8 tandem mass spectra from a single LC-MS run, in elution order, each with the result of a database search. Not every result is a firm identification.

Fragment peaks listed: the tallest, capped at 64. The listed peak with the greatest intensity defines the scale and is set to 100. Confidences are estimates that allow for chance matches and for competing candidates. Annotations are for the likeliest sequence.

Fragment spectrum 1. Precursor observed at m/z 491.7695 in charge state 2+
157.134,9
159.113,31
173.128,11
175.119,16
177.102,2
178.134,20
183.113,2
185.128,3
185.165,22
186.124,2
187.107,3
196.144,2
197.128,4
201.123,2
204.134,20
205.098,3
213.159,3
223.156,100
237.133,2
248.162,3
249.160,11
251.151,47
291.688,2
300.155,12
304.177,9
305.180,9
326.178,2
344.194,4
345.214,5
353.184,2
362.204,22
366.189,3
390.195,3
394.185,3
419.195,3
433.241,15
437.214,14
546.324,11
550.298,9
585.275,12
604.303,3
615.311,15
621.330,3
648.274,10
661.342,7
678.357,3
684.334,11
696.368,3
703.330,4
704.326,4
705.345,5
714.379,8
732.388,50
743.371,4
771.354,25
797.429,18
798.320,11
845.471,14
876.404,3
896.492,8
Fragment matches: no ion series assigned
Candidates: unidentified
Precursor neutral mass: 981.524 Da

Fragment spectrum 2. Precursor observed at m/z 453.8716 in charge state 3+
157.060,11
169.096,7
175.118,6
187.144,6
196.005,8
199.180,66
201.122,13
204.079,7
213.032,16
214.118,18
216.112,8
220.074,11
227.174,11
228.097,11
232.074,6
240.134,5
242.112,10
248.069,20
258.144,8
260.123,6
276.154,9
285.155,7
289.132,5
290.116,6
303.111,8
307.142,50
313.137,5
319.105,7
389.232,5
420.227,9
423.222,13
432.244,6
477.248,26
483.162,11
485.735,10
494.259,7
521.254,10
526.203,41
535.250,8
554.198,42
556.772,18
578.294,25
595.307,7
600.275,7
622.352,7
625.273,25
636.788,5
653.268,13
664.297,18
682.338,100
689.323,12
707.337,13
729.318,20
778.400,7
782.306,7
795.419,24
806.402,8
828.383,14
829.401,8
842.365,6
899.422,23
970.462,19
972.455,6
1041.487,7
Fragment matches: 214.118 internal AAA; 220.074 a2; 248.069 b2; 285.155 internal AAAA; 289.132 y2-H2O; 290.116 y2-NH3; 303.111 internal C(cam)AA; 307.142 y2; 319.105 b3; 420.227 y3; 477.248 y4; 485.735 y9++; 521.254 y10++; 556.772 y11++; 578.294 y5; 636.788 y12++; 782.306 b8; 828.383 y7; 899.422 y8; 970.462 y9; 1041.487 y10
Candidates:
* SC(cam)AAAAIDTGLC(cam)K with a sodium ion in place of a proton (+21.982 Da); the site is not settled (prob. 90%)
Precursor neutral mass: 1358.593 Da

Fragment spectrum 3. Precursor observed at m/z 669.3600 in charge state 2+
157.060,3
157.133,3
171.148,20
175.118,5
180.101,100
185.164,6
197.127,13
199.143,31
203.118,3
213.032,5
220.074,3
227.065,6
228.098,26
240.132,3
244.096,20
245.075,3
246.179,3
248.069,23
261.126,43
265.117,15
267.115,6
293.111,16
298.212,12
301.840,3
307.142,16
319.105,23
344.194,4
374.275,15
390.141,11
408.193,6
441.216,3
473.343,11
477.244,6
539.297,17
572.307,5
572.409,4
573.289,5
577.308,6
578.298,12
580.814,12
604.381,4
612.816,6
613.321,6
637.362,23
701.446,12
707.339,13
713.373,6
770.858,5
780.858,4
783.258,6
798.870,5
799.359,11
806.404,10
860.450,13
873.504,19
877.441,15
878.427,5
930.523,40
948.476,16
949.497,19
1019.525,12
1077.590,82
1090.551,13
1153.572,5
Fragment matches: 197.127 b2-CH4SO; 261.126 b2; 344.194 b3-CH4SO; 408.193 b3; 473.343 y4; 539.297 y10++; 572.409 y5; 580.814 y11-CH4SO++; 612.816 y11++; 613.321 y11++ isotope; 637.362 precursor-CH4SO++; 701.446 y6; 873.504 y8; 930.523 y9; 1077.590 y10
Candidates:
* IM(ox)FGGDEVLK(me)AK (prob. 80%)
* IM(ox)FGGDEVLKAK(me) (prob. 5%)
* something unlisted (prob. 15%)
The fragments leave the site open.
Precursor neutral mass: 1336.705 Da

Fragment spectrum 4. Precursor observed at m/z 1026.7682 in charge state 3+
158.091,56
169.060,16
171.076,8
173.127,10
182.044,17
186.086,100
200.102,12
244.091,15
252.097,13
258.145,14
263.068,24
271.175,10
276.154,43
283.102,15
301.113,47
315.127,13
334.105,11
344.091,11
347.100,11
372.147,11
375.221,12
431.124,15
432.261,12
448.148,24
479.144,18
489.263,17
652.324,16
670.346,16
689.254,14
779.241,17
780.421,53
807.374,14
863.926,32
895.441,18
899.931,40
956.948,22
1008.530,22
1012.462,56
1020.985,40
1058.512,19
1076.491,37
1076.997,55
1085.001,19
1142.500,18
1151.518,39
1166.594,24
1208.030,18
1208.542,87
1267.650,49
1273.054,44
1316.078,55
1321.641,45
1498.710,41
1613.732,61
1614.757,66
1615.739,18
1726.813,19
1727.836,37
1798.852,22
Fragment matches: 158.091 a2; 169.060 b2-NH3; 186.086 b2; 200.102 internal AQ; 244.091 internal QD; 258.145 y2-H2O; 263.068 internal DM(ox); 276.154 y2; 283.102 b3-H2O; 301.113 b3; 315.127 internal QDA; 334.105 internal ADM(ox); 431.124 b4-NH3; 448.148 b4; 479.144 internal DM(ox)SE; 779.241 b7; 807.374 y14++; 863.926 y15++; 956.948 y17++; 1012.462 y18-NH3++; 1020.985 y18++; 1076.491 y19-NH3++; 1076.997 y19-NH3++ isotope; 1085.001 y19++; 1208.030 y21++; 1316.078 y23++; 1498.710 y13; 1613.732 y14; 1726.813 y15
Candidates:
* NADM(ox)SEDMQQDAIDCAAQAMEKYNIEK (prob. 90%)
PTMs: oxidation on M4; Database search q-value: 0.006; Precursor neutral mass: 3077.283 Da

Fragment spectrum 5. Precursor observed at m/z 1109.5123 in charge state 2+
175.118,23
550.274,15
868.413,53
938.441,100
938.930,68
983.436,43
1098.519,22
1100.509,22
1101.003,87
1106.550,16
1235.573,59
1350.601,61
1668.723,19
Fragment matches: 175.118 y1; 550.274 y4; 868.413 b8; 983.436 b9; 1100.509 precursor-H2O++; 1101.003 precursor-NH3++; 1235.573 y10; 1350.601 y11; 1668.723 b15
Candidates:
* GGLDFLKDDENINSQPFMR with a sodium ion in place of a proton (+21.982 Da); the site is not settled (prob. 40%)
* something unlisted (prob. 60%)
Precursor neutral mass: 2217.010 Da

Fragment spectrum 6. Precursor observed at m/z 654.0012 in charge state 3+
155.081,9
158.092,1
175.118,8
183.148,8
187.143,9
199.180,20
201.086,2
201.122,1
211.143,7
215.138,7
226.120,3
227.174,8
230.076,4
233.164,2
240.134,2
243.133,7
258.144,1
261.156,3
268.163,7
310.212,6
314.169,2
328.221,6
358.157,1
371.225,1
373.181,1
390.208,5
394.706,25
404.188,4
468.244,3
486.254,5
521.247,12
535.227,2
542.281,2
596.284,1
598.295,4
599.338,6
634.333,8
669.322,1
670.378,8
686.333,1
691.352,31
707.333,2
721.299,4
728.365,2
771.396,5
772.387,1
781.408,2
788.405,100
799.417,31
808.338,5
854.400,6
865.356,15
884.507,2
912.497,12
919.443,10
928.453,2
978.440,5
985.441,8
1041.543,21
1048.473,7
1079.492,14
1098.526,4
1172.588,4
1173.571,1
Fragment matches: no ion series assigned
Candidates: unidentified
Precursor neutral mass: 1958.982 Da

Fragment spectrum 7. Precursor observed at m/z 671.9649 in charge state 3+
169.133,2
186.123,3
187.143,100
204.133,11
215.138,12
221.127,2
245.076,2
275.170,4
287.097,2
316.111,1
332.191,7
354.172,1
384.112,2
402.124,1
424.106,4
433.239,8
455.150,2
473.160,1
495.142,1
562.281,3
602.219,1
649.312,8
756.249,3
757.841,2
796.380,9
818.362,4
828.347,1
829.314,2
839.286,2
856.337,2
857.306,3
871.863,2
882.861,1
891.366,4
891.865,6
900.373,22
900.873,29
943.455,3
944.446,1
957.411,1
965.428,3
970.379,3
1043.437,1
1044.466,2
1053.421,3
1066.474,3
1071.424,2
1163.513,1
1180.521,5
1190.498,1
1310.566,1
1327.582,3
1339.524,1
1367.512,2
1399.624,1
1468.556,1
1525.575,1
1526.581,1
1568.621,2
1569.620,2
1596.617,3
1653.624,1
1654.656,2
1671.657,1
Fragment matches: 186.123 y2-H2O; 187.143 a2; 204.133 y2; 215.138 b2; 275.170 y3; 332.191 y4; 433.239 y5; 562.281 y6; 649.312 y7; 796.380 y8; 828.347 a9; 856.337 b9; 871.863 y17++; 891.366 y18-H2O++; 891.865 y18-NH3++; 900.373 y18++; 900.873 y18++ isotope; 943.455 y9; 970.379 b10; 1043.437 a11; 1053.421 b11-H2O; 1071.424 b11
Candidates:
* TIGGGDDAFNTFFSETGAGK with a sodium ion in place of a proton (+21.982 Da) (unlocalised) (prob. 90%)
Precursor neutral mass: 2012.873 Da

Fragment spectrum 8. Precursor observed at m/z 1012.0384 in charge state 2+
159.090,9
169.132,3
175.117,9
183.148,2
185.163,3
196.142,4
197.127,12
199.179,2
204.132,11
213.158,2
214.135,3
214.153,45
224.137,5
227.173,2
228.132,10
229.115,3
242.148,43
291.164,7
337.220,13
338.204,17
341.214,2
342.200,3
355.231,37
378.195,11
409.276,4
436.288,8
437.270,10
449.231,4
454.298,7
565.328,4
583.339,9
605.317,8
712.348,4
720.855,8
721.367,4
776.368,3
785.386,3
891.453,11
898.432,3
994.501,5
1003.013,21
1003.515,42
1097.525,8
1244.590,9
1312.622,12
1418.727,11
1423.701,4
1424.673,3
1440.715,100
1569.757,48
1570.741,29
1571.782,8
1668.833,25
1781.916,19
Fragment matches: no ion series assigned
Candidates: unassigned
Precursor neutral mass: 2022.062 Da

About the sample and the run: Protein cleavage by trypsin. Instrument | Q Exactive.